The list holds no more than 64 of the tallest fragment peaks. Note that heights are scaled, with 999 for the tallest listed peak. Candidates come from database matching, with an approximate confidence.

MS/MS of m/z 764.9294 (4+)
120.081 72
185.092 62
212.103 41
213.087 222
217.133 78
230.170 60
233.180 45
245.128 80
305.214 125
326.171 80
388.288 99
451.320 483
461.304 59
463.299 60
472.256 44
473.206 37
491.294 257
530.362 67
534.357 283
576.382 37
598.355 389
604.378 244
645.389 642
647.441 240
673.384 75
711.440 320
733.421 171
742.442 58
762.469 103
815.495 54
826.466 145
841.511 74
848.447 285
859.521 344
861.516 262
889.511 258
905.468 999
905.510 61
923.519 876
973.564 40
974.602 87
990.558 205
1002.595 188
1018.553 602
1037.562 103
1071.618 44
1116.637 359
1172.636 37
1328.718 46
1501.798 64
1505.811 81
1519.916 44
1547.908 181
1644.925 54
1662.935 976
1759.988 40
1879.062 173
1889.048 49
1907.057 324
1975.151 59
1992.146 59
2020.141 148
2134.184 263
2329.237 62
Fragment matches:
* 451.320 = y1 +K[TMTpro]
* 598.355 = y2 +M[Oxidation]
* 711.440 = y3 +L
* 826.466 = y4 +D
* 923.519 = y5 +P
* 1037.562 = y6 +N
* 491.294 = b1 +[TMTpro]-W
* 604.378 = b2 +I
* 733.421 = b3 +E
* 848.447 = b4 +D
* 905.468 = b5 +G
* 1018.553 = b6 +I
* 1547.908 = b8 +PK[TMTpro]
* 1662.935 = b9 +D
* 1759.988 = b10 +P
* 1907.057 = b11 +F
* 2020.141 = b12 +L
* 2134.184 = b13 +N
* 534.357 = y2-64
* 647.441 = y3-64
* 762.469 = y4-64
* 859.521 = y5-64
* 905.510 = y5-18
* 973.564 = y6-64
* 1975.151 = y12-64
* 1644.925 = b9-18
* 1889.048 = b11-18
* 2329.237 = b15-17
* 463.299 = a1
* 576.382 = a2
* 990.558 = a6
* 1519.916 = a8
* 1879.062 = a11
* 1992.146 = a12
* 185.092 = int(DP-28)
* 212.103 = int(NP)
* 213.087 = int(DP)
* 217.133 = int(PF-28)
* 245.128 = int(PF)
* 326.171 = int(PDL)
* 472.256 = int(PFLN)
* 473.206 = int(PDLM[Oxidation])
* 530.362 = int(PK[TMTpro])
* 645.389 = int(PK[TMTpro]D)
* 742.442 = int(PK[TMTpro]DP)
* 889.511 = int(PK[TMTpro]DPF)
* 1002.595 = int(PK[TMTpro]DPFL)
* 120.081 = immonium F
* 305.214 = cleaved tag
Assignment: [TMTpro]-WIEDGIPK[TMTpro]DPFLNPDLM[Oxidation]K[TMTpro]
Est. probability: 99%
Mods: a TMTpro tag on the N-terminus, a TMTpro tag on K8, oxidation on M17 and a TMTpro tag on K18
Error: +0.4 ppm
Bonds covered: 16 of 17
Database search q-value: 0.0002
Source protein: G protein subunit gamma 13 (Gng13, G3V8Y0)
Protein positions: 37-54
Observed mass: 3055.688 Da
Order taken from the database: P7-K8

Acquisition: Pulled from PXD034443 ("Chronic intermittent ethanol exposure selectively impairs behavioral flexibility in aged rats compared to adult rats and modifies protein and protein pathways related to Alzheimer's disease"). The sample comes from Rattus norvegicus. The sample: material: hippocampus; time: aged (70 weeks old at start); tmt mix: ethanol gavage and water gavage rats; fraction: 7. Enzyme used for proteolysis: trypsin. Mass spectrometer: Q Exactive HF.